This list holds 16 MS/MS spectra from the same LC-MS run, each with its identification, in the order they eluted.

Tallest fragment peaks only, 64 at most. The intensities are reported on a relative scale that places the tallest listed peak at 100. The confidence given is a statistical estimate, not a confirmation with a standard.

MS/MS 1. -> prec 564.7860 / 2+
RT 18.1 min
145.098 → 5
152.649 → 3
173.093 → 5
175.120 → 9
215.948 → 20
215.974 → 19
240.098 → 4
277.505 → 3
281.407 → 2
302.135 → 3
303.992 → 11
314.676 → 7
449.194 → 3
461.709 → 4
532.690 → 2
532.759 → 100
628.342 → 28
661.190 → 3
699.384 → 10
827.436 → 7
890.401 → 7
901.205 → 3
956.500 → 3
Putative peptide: TAEQAPSTAPR
Probability: 0.99
Next best: none
Molecular formula: C46H77N15O18 | Matched intensity: 28% | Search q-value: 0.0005 | Measured neutral mass: 1127.557 Da
Annotation:
  145.10 a2
  173.09 b2
  175.12 y1
  302.14 b3
  314.68 y6^2
  628.34 y6
  699.38 y7
  827.44 y8

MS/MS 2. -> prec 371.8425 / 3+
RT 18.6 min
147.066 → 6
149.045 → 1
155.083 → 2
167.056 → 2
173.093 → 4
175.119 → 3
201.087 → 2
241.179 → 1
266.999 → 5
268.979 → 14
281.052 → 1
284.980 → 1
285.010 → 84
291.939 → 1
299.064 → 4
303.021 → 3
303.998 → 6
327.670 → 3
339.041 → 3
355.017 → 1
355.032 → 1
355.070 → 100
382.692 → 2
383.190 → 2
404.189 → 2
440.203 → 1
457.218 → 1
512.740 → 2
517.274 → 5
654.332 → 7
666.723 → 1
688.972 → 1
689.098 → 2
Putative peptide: AEMQHLNDR
Probability: 0.90
Next best: none
Molecular formula: C44H72N16O16S | Matched intensity: 12% | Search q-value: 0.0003 | Measured neutral mass: 1112.506 Da
Annotation:
  173.09 a2
  175.12 y1
  201.09 b2
  327.67 y5^2
  382.69 y6-H2O^2
  383.19 y6-NH3^2
  404.19 y3
  457.22 y7^2
  512.74 y8-H2O^2
  517.27 y4
  654.33 y5

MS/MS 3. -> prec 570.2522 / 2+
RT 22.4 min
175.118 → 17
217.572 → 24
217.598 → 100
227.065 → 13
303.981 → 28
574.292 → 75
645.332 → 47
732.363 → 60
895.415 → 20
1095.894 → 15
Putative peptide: EDYSAGENVR
Probability: 0.99
Next best: none
Molecular formula: C46H70N14O20 | Matched intensity: 58% | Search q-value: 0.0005 | Measured neutral mass: 1138.490 Da
Annotation:
  175.12 y1
  227.07 b2-H2O
  574.29 y5
  645.33 y6
  732.36 y7
  895.42 y8

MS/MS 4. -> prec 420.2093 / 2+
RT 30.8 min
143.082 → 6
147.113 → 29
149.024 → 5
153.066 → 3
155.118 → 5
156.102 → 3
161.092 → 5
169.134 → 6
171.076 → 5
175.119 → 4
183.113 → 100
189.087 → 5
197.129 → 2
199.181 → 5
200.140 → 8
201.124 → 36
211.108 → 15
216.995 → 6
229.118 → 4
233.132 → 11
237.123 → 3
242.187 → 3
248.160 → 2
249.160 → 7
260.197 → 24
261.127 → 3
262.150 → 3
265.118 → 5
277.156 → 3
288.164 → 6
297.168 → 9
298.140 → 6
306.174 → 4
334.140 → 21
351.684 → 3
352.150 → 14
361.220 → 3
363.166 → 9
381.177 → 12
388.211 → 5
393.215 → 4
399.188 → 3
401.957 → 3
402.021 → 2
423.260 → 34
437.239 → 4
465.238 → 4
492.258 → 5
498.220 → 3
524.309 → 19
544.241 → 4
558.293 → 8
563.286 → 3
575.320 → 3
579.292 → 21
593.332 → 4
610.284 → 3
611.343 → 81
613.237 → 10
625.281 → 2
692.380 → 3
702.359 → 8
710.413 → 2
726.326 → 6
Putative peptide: M[Oxidation]LSMVSR
Probability: 0.90
Next best: none
Molecular formula: C33H62N10O11S2 | Matched intensity: 9% | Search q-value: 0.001 | Measured neutral mass: 838.404 Da
Annotation:
  175.12 y1
  197.13 b2-CH4SO
  233.13 a2
  261.13 b2
  262.15 y2
  361.22 y3
  388.21 precursor-CH4SO^2
  492.26 y4
  579.29 y5
  692.38 y6

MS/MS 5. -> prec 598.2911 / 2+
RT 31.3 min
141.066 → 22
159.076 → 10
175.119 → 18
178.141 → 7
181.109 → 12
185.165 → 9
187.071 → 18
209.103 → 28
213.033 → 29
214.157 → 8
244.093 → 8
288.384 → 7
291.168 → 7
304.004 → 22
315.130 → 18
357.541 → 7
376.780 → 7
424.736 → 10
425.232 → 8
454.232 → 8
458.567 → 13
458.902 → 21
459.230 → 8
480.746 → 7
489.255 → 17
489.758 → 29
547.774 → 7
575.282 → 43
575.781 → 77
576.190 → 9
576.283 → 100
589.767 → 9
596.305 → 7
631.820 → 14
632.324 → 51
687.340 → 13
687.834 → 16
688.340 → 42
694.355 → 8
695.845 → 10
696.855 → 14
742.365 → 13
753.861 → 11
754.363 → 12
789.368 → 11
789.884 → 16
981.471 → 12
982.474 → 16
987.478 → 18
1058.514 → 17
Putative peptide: HADYIAAYGSK
Probability: 0.90
Next best: none
Molecular formula: C54H78N14O17 | Matched intensity: 13% | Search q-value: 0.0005 | Measured neutral mass: 1194.568 Da
Annotation:
  181.11 a2
  209.10 b2
  291.17 y3
  454.23 y4
  589.77 precursor-NH3^2
  596.31 y6
  742.37 b7
  987.48 y9
  1058.51 y10

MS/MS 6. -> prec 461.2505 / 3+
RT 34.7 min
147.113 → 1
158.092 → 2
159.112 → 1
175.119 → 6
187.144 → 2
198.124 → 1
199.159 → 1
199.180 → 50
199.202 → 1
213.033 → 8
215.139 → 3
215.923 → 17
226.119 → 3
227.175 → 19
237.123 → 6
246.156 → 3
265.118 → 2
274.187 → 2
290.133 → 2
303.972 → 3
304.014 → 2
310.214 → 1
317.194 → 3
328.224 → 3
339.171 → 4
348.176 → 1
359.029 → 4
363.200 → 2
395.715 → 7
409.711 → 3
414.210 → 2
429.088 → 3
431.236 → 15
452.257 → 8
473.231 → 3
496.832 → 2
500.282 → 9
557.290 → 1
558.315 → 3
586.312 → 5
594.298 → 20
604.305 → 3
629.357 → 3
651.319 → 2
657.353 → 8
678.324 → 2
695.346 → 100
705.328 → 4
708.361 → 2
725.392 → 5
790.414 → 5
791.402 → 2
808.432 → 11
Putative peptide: RNAMIAPQPEVR
Probability: 0.90
Next best: none
Molecular formula: C58H100N20O17S | Matched intensity: 13% | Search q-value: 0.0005 | Measured neutral mass: 1380.730 Da
Annotation:
  158.09 y1-NH3
  175.12 y1
  274.19 y2
  363.20 y6^2
  473.23 b4
  500.28 y4
  558.32 a5
  586.31 b5
  629.36 a6
  657.35 b6
  708.36 y6-NH3
  725.39 y6
Likely interfering peptide: LLTYNAAR/2 at m/z 461.26, with b2 227.18, y2 246.16, y3 317.19, b3 328.22, y4 431.24, y5 594.30, y6 695.35, y7 808.43

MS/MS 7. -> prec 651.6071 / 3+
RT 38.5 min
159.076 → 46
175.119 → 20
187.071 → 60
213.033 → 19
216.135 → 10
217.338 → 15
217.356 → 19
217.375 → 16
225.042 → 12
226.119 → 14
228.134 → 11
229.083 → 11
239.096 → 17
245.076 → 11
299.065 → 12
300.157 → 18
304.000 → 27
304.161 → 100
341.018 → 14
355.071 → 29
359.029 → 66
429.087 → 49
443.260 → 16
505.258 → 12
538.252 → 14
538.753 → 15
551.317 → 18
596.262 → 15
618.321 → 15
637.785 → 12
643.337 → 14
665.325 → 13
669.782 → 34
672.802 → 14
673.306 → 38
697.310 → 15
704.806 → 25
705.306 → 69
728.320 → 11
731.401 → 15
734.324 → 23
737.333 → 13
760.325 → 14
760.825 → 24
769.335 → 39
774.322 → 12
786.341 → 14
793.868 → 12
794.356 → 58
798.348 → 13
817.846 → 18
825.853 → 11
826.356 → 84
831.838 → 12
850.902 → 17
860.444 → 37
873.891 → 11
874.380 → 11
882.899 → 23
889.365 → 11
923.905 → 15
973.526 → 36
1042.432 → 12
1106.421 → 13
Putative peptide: [Acetyl]-ADESDM[Oxidation]RNELNDMQAR
Probability: 0.90
Next best: none
Molecular formula: C74H121N25O33S2 | Matched intensity: 8% | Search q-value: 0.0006 | Measured neutral mass: 1951.799 Da
Annotation:
  175.12 y1
  229.08 b2
  505.26 y4
  665.33 y11-CH4SO^2
  697.31 y11^2
  734.32 y6
  798.35 y13^2
  1106.42 b9

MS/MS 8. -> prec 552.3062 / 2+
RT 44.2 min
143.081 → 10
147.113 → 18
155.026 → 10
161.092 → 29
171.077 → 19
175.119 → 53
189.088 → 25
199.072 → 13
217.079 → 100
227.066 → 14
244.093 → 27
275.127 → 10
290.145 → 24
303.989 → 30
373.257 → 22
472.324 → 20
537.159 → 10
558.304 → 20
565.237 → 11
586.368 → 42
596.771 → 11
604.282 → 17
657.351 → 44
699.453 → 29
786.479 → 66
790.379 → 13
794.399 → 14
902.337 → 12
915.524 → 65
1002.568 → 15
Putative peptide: TSESLNVVVR
Probability: 0.99
Next best: none
Molecular formula: C46H82N14O17 | Matched intensity: 48% | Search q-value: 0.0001 | Measured neutral mass: 1102.598 Da
Annotation:
  161.09 a2
  171.08 b2-H2O
  175.12 y1
  189.09 b2
  373.26 y3
  472.32 y4
  586.37 y5
  699.45 y6
  786.48 y7
  915.52 y8
  1002.57 y9

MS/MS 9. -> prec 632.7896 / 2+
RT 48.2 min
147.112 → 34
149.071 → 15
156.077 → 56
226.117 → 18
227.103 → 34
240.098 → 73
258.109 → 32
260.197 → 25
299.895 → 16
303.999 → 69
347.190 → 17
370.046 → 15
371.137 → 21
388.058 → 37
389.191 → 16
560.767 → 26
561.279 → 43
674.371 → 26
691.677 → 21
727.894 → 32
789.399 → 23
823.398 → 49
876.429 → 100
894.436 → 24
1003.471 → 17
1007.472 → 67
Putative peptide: EQMSDIDDAIK
Probability: 0.99
Next best: none
Molecular formula: C51H85N13O22S | Matched intensity: 44% | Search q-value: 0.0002 | Measured neutral mass: 1263.565 Da
Annotation:
  147.11 y1
  240.10 b2-H2O
  258.11 b2
  260.20 y2
  371.14 b3-H2O
  674.37 y6
  789.40 y7
  876.43 y8
  1007.47 y9

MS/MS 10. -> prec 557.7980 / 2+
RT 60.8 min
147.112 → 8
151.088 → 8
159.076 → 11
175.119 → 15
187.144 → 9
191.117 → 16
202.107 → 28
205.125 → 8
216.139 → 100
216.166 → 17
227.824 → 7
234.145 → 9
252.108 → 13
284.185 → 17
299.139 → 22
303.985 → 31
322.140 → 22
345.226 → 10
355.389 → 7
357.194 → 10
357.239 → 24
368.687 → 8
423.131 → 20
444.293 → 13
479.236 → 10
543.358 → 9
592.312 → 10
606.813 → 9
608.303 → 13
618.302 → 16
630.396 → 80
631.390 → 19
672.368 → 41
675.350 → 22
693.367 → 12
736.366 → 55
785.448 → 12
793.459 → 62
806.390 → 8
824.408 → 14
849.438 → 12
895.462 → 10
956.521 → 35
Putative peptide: SAYYSVVGLR
Probability: 0.99
Next best: none
Molecular formula: C51H79N13O15 | Matched intensity: 29% | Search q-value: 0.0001 | Measured neutral mass: 1113.581 Da
Annotation:
  159.08 b2
  175.12 y1
  322.14 b3
  345.23 y3
  444.29 y4
  543.36 y5
  630.40 y6
  793.46 y7
  956.52 y8
Likely interfering peptide: GGHINLTMLGAM[Oxidation]QVSK/3 at m/z 558.29, with y1 147.11, y2 234.15, b3 252.11, b5 479.24, y5 608.30, b7 693.37, y7 736.37, b8 824.41

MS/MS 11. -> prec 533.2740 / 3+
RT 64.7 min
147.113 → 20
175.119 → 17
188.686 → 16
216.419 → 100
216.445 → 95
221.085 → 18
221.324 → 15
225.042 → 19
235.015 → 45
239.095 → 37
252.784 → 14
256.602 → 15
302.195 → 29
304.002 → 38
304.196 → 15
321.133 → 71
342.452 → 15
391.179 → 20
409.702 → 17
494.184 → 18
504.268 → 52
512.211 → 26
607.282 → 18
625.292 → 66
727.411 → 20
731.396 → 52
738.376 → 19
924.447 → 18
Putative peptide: DSHTALLEGAVLEDK
Probability: 0.99
Next best: none
Molecular formula: C68H112N18O26 | Matched intensity: 32% | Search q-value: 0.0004 | Measured neutral mass: 1596.800 Da
Annotation:
  147.11 y1
  391.18 y3
  504.27 y4
  512.21 b5
  607.28 b6-H2O
  625.29 b6
  731.40 y7
  738.38 b7
  924.45 b9

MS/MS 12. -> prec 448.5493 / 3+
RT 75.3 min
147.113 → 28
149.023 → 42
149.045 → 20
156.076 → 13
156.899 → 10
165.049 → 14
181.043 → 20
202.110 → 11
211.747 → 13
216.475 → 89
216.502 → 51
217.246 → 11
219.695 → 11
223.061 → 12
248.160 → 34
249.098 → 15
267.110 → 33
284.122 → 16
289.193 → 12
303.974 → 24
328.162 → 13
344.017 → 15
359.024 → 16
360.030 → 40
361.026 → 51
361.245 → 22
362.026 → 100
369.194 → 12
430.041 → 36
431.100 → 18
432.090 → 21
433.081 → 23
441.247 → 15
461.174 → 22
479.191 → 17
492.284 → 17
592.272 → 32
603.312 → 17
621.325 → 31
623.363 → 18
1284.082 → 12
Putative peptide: EHPDIMEMLTK
Probability: 0.99
Next best: none
Molecular formula: C57H94N14O19S2 | Matched intensity: 26% | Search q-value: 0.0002 | Measured neutral mass: 1342.626 Da
Annotation:
  147.11 y1
  248.16 y2
  249.10 b2-H2O
  267.11 b2
  361.25 y3
  461.17 b4-H2O
  479.19 b4
  492.28 y4
  592.27 b5
  603.31 y5-H2O
  621.33 y5

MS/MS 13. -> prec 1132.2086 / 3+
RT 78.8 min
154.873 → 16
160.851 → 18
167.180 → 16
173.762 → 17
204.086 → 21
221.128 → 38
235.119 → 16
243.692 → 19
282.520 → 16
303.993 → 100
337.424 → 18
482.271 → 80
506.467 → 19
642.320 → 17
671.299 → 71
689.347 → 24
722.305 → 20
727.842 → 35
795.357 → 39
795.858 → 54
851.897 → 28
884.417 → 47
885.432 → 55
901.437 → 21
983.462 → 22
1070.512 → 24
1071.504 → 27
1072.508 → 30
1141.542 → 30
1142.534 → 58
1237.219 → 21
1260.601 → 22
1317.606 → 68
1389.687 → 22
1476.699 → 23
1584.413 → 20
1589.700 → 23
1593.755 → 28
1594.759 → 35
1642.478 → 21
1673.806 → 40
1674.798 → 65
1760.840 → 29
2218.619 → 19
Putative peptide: TFPLEEQSRDEEQIVYIGNYDTEGVPHTK
Probability: 0.90
Next best: none
Molecular formula: C149H224N38O53 | Matched intensity: 41% | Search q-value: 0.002 | Measured neutral mass: 3393.604 Da
Annotation:
  221.13 a2
  482.27 y4
  795.36 b13^2
  795.86 b13^2 isotope
  851.90 b14^2
  901.44 b15^2
  1070.51 b9-H2O
  1071.50 b9-NH3
  1072.51 b9-NH3 isotope
  1260.60 y11
  1317.61 y12
  1589.70 b13
  1593.76 y14
  1594.76 y14 isotope
  1674.80 y15-H2O

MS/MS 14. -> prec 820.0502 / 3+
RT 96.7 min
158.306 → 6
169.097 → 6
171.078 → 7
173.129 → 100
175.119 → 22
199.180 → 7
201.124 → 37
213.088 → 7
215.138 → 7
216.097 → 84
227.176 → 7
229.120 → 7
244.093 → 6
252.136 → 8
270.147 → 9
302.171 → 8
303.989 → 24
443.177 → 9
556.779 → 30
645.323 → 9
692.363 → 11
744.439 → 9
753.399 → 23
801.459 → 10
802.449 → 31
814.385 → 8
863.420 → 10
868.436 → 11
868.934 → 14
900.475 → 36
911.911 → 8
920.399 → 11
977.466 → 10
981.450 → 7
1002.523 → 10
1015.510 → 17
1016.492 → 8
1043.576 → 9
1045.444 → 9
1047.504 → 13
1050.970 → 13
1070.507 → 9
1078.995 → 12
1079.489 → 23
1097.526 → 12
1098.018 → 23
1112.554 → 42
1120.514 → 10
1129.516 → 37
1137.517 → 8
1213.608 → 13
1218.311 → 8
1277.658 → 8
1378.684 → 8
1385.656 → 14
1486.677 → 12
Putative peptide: SLTGM[Oxidation]LDTHTGDTPDFGNFFLR
Probability: 0.90
Next best: none
Molecular formula: C108H160N28O36S | Matched intensity: 52% | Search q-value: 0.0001 | Measured neutral mass: 2457.129 Da
Annotation:
  173.13 a2
  175.12 y1
  201.12 b2
  213.09 int(PD)
  215.14 int(LT)
  229.12 int(LD)
  302.17 b3
  556.78 y9^2
  753.40 y6
  814.39 precursor-NH3^3
  900.48 y7
  911.91 y16-NH3^2
  1015.51 y8
  1079.00 y19^2
  1079.49 y19^2 isotope
  1112.55 y9
  1120.51 y20-H2O^2
  1129.52 y20^2
  1213.61 y10
  1385.66 y12
  1486.68 y13

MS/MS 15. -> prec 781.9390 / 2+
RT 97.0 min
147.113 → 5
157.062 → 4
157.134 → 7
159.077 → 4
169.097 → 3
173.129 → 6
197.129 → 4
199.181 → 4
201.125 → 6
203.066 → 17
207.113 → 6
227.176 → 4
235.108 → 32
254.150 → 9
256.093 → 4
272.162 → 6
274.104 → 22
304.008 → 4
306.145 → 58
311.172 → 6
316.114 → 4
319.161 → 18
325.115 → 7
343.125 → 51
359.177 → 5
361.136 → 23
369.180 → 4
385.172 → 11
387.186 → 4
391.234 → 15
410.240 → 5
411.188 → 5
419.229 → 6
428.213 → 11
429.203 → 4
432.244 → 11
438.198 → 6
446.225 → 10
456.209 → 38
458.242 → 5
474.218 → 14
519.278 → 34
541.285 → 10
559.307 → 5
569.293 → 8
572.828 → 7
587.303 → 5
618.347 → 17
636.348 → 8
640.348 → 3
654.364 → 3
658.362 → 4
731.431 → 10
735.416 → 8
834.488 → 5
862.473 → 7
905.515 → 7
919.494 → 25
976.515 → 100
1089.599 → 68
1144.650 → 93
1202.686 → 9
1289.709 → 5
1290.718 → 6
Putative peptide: YAAIPAAAVVGLGSFR
Probability: 0.90
Next best: none
Molecular formula: C73H115N19O19 | Matched intensity: 29% | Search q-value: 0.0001 | Measured neutral mass: 1561.863 Da
Annotation:
  207.11 a2
  235.11 b2
  306.15 b3
  311.17 int(PAAA)
  391.23 a4
  410.24 int(PAAAV)
  419.23 b4
  572.83 y12^2
  636.35 y6
  640.35 b7-H2O
  658.36 b7
  735.42 y7
  834.49 y8
  905.52 y9
  1144.65 y12
Likely interfering peptide: SDASILGGMIVSIGDK/2 at m/z 781.91, with y1 147.11, b2 203.07, b3 274.10, y3 319.16, b4 361.14, y4 432.24, b5 474.22, y5 519.28, b6 587.30, y6 618.35, y7 731.43, y8 862.47, y9 919.49, y10 976.52, y11 1089.60, y12 1202.69, y13 1289.71

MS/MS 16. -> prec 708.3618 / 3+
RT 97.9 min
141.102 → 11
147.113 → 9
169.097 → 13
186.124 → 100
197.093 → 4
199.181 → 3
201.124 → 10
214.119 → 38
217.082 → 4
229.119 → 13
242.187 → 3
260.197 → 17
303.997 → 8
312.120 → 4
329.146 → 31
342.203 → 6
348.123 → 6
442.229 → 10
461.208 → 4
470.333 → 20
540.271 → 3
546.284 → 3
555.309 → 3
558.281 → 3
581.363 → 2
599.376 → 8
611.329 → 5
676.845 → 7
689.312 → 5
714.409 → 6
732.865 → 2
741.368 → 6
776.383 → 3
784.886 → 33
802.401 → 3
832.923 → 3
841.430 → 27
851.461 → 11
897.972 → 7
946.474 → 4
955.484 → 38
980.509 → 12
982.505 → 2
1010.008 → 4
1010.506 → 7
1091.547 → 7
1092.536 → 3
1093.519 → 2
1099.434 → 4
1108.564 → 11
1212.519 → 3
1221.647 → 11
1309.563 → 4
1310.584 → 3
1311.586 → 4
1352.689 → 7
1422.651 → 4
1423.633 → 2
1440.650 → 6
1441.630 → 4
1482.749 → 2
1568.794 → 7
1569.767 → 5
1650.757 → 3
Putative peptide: NVDLLSEMLQEHDEPILK
Probability: 0.99
Next best: none
Molecular formula: C92H151N23O32S | Matched intensity: 79% | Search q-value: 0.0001 | Measured neutral mass: 2122.064 Da
Annotation:
  147.11 y1
  186.12 a2
  197.09 b2-NH3
  201.12 int(LS)
  214.12 b2
  217.08 int(SE)
  229.12 int(DL)
  242.19 y2-H2O
  260.20 y2
  312.12 b3-NH3
  329.15 b3
  342.20 int(DLL)
  348.12 int(SEM)
  442.23 b4
  461.21 int(LSEM)
  470.33 y4
  555.31 b5
  581.36 y5-H2O
  599.38 y5
  611.33 y10^2
  676.85 y11^2
  714.41 y6
  741.37 y12^2
  784.89 y13^2
  841.43 y14^2
  851.46 y7
  897.97 y15^2
  946.47 y16-H2O^2
  955.48 y16^2
  980.51 y8
  1091.55 y9-NH3
  1108.56 y9
  1221.65 y10
  1352.69 y11

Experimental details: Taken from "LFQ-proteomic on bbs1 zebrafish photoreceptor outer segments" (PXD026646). The origin of the sample is Danio rerio. Study of the role of Bbs1/BBSome in zebrafish photoreceptor outer segment protein composition. Outer segments were mechanically isolated and sucrose-gradient enriched from adult (5 month) zygotic bbs1 mutants and wild-type sibling controls (4 pooled samples each) and analysed by label-free quantitative proteomics. Experimental condition: material: photoreceptor outer segments (retina); genotype: bbs1 knockout; time: adult, 5 months; extract: sucrose gradient enriched outer segments. enzyme=trypsin. For these measurements the instrument was Q Exactive HF and fragmentation was done by HCD.